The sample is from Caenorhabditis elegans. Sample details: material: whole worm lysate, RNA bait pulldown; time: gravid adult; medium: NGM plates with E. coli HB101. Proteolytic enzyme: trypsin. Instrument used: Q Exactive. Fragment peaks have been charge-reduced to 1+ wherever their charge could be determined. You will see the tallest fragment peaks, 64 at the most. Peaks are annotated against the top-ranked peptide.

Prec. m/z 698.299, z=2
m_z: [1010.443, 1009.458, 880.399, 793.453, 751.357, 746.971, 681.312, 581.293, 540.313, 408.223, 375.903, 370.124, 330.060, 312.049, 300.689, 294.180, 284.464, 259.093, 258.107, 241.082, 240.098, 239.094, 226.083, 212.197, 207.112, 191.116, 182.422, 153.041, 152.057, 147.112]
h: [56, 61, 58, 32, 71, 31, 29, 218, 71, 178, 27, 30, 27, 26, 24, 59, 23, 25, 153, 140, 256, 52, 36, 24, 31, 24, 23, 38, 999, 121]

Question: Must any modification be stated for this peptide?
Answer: Modified: yes (acetylation on the N-terminus).

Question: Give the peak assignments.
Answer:
147.112	y_1
294.180	y_2
408.223	y_3
751.357	y_6
880.399	y_7
258.107	b_2
240.098	b_2-H2O
241.082	b_2-NH3
370.124	b_3-NH3

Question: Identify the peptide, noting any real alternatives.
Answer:
1. (ac)-SQEEEDDINFK (prob. 99%)

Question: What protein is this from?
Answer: Protein kinase domain-containing protein (CELE_F53C3.1, Q9TXU0), residues 2 to 12.

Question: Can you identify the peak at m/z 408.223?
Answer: You are looking at y_3 at m/z 408.223, which corresponds to the last 3 residues (NFK), charge 1+.